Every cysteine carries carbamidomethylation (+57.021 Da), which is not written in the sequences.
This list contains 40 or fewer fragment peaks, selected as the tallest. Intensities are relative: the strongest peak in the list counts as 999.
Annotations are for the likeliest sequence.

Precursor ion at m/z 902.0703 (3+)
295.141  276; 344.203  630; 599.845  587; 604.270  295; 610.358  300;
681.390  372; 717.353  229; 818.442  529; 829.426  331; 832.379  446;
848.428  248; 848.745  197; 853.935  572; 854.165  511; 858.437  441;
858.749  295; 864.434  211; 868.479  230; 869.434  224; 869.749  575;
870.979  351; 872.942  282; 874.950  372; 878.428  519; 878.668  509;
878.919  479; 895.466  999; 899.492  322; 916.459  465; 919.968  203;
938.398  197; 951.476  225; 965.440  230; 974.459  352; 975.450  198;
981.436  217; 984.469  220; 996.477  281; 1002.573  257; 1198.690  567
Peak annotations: {"681.390": "y6", "818.442": "y7 +H", "1002.573": "y9 +AL", "1198.690": "y11 +PV", "599.845": "y11 2+", "829.426": "y16 2+", "872.942": "y17 2+ +S", "916.459": "y18 2+ +S", "996.477": "y19 2+ +C", "864.434": "y17-NH3 2+"}
Proposed sequence: LSSS(ph)GSNCSSGSEGEPVALHAGICVR(+6) (long shot, 25%); else LSS(ph)SGSNCSSGSEGEPVALHAGICVR(+6) (long shot, 25%); else LS(ph)SSGSNCSSGSEGEPVALHAGICVR(+6) (long shot, 20%); else LSSSGS(ph)NCSSGSEGEPVALHAGICVR(+6) (long shot, 20%)
Same sequence; the site is what is uncertain.
Precursor neutral mass: 2703.189 Da

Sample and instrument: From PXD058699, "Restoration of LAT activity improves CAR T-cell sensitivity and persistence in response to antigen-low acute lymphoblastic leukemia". Organism of origin: Homo sapiens. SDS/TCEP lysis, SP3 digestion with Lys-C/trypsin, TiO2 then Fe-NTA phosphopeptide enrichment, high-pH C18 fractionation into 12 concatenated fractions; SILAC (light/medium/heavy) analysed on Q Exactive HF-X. The digestion used trypsin. The fragmentation method was HCD, and the measurements were made on Q Exactive HF-X.